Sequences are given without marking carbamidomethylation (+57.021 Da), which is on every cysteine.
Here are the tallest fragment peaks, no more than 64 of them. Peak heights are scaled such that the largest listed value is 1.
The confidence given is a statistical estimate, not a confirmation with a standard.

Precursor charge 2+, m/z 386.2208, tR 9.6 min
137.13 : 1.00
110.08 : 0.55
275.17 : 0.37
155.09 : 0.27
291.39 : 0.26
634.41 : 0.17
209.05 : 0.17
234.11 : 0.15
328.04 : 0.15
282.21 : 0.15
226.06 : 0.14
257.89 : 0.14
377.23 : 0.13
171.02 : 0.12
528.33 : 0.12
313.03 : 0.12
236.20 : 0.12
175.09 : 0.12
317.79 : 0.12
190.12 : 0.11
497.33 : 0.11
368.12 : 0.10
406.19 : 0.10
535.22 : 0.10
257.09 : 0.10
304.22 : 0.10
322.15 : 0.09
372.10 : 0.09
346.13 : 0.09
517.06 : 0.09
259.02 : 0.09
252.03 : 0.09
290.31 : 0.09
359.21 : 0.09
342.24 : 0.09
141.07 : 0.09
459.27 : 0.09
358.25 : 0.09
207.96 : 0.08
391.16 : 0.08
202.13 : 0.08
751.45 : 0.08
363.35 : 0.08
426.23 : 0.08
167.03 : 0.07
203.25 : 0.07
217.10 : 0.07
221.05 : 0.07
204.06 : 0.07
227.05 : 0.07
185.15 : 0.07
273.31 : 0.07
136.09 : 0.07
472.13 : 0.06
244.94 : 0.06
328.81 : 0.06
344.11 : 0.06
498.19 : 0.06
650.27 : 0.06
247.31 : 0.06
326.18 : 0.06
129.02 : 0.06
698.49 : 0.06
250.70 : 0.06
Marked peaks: y1-H2O (137.13), y1 (155.09), y2 (226.06), b2-H2O (257.09), b2 (275.17), y6(2+) (317.79), b3 (346.13), parent-H2O(2+) (377.23), y4 (426.23), b4 (459.27), y5 (497.33), b5-H2O (528.33), y6 (634.41)
Call: HHAISAK(+8.01)
Confidence: very strong, 99%
Calculated monoisotopic mass: 770.4279 Da | Intensity explained: 35% | Cleavages seen: 6 of 6 | From protein: Calnexin (CANX, P27824) | Position in protein: 128-134 | Neutral mass: 770.427 Da | Order taken from the database: none

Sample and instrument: The sample under study is from Homo sapiens. Recorded for this sample: strain: HEK293 Flp-In T-REx; material: whole cell lysate; medium: SILAC DMEM high glucose with 10% dialyzed FBS; time: 72 h after siRNA transfection; silac mix: TRABD siRNA versus non-targeting siRNA. Protease for the digest: trypsin. Spectra were recorded on Orbitrap Ascend using HCD fragmentation. MS2 resolution: low (0.5 m/z tolerance).